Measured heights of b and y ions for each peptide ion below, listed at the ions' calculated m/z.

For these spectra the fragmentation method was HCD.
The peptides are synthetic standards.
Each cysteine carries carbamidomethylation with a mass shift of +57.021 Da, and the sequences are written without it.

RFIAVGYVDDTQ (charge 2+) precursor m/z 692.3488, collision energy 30
147.08=999 (y1),248.12=420 (y2),304.18=40 (b2),322.70=20 (b6^2),363.15=50 (y3),404.23=30 (b7^2),417.26=140 (b3),478.18=70 (y4),488.30=220 (b4),577.25=70 (y5),
587.37=500 (b5),619.31=90 (b11^2),644.39=250 (b6),797.33=30 (y7),807.45=549 (b7),906.52=470 (b8),1021.55=270 (b9),1136.57=519 (b10),1237.62=290 (b11)

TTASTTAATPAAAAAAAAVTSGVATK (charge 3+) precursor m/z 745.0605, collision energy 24
203.10=439 (b2),248.16=136 (y2),274.14=197 (b3),361.17=303 (b4),462.22=136 (b5),475.29=272 (y5),562.32=227 (y6),563.27=166 (b6),634.30=212 (b7),663.37=575 (y7),
714.40=348 (y17^2),762.44=605 (y8),800.44=166 (y19^2),833.47=999 (y9),886.48=953 (y21^2),904.51=771 (y10),975.55=741 (y11),980.52=227 (y23^2),1016.04=182 (y24^2),1046.58=530 (y12),
1116.55=212 (b13),1117.62=197 (y13),1427.79=272 (y17)

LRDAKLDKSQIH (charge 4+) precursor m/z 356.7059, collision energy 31
156.08=999 (y1),193.11=30 (b3^2),242.63=30 (y4^2),269.16=170 (y2),270.19=90 (b2),292.68=30 (b5^2),306.68=90 (y5^2),323.52=50 (y8^3),347.20=190 (y9^3),349.22=50 (b6^2),
364.19=180 (y6^2),385.22=849 (b3),397.22=40 (y3),406.73=60 (b7^2),420.73=330 (y7^2),456.26=150 (b4),470.78=50 (b8^2),484.25=220 (y4),484.78=80 (y8^2),584.35=70 (b5),
612.35=80 (y5),727.37=100 (y6),812.46=30 (b7)

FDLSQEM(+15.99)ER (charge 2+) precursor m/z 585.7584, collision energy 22
175.12=60 (y1),263.10=699 (b2),304.16=70 (y2),354.65=40 (y5^2),376.19=340 (b3),398.17=50 (y6^2),451.20=140 (y3),454.71=769 (y7^2),463.22=140 (b4),512.22=60 (y8^2),
580.24=390 (y4),591.28=80 (b5),708.30=450 (y5),720.32=30 (b6),795.33=999 (y6),867.36=10 (b7),908.41=450 (y7),996.40=20 (b8),1023.44=140 (y8)

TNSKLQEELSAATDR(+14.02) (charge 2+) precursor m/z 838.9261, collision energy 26
189.13=310 (y1),216.10=100 (b2),303.13=130 (b3),431.22=140 (b4),544.31=460 (b5),547.28=110 (y5),634.32=450 (y6),672.37=290 (b6),687.86=500 (y12^2),731.38=539 (y13^2),
747.40=190 (y7),788.40=110 (y14^2),876.44=430 (y8),1005.48=559 (y9),1043.54=140 (b9),1133.54=949 (y10),1246.63=999 (y11),1488.72=100 (b14)

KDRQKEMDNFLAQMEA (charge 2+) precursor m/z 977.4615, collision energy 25
350.14=110 (y3),478.20=110 (y4),549.23=100 (y5),646.81=90 (b10^2),656.38=50 (b5),703.35=140 (b11^2),738.87=230 (b12^2),802.90=759 (b13^2),855.90=100 (y14^2),868.42=749 (b14^2),
916.47=50 (b7),923.43=90 (y8),932.94=999 (b15^2),1031.49=200 (b8),1145.54=50 (b9),1292.61=60 (b10),1405.69=70 (b11),1476.73=90 (b12)

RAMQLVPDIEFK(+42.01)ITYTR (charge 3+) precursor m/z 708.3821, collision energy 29
175.12=70 (y1),244.13=80 (b4^2),276.17=120 (y2),300.67=60 (b5^2),439.23=310 (y3),485.77=100 (y7^2),487.24=210 (b4),540.28=480 (y4),600.33=519 (b5),653.36=569 (y5),
699.40=999 (b6),712.87=240 (y11^2),823.47=300 (y6),911.48=320 (b8),970.54=400 (y7),1024.56=100 (b9),1099.58=230 (y8),1153.60=250 (b10),1212.66=60 (y9),1300.67=80 (b11),
1424.74=310 (y11)

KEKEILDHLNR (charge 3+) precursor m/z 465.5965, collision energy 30
175.12=845 (y1),258.14=154 (b2),270.16=538 (y4^2),289.16=307 (y2),327.67=231 (y5^2),371.23=154 (b6^2),384.21=154 (y6^2),402.25=615 (y3),497.27=307 (b8^2),505.27=231 (y8^2),
539.30=768 (y4),553.81=77 (b9^2),569.32=922 (y9^2),628.37=154 (b5),633.84=999 (y10^2),654.33=615 (y5),767.42=384 (y6),880.50=231 (y7),1009.54=154 (y8)

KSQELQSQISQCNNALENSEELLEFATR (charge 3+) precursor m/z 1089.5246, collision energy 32
175.12=210 (y1),216.13=40 (b2),276.17=310 (y2),344.19=90 (b3),347.20=559 (y3),465.24=40 (b8^2),473.24=220 (b4),494.27=959 (y4),565.30=30 (b10^2),586.32=400 (b5),
623.31=889 (y5),629.33=20 (b11^2),709.34=40 (b12^2),714.38=430 (b6),736.40=689 (y6),766.36=80 (b13^2),801.41=240 (b7),823.38=140 (b14^2),849.48=559 (y7),858.90=519 (b15^2),
915.44=60 (b16^2),929.47=519 (b8),978.53=500 (y8),979.97=20 (b17^2),1042.55=979 (b9),1080.50=20 (b19^2),1107.57=440 (y9),1129.58=230 (b10),1194.60=609 (y10),1209.55=40 (b21^2),
1257.64=240 (b11),1308.64=919 (y11),1417.67=70 (b12),1437.69=999 (y12),1531.72=70 (b13),1550.77=549 (y13),1621.81=200 (y14),1645.76=40 (b14),1716.80=30 (b15),1735.85=60 (y15),
1829.88=20 (b16),1849.89=20 (y16)

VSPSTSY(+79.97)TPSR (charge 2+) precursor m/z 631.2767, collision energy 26
187.11=20 (b2),359.20=10 (y3),460.25=10 (y4),538.23=999 (y9^2),581.74=100 (y10^2),703.28=20 (y5),790.31=50 (y6),891.36=50 (y7),978.39=40 (y8),1075.45=40 (y9)

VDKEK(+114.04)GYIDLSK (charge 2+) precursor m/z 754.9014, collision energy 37
147.11=460 (y1),234.14=999 (y2),347.23=360 (y3),462.26=370 (y4),472.24=220 (b4),575.34=130 (y5),714.38=170 (b5),738.40=150 (y6),795.42=320 (y7),934.46=220 (b7),
1037.56=220 (y8),1166.61=270 (y9)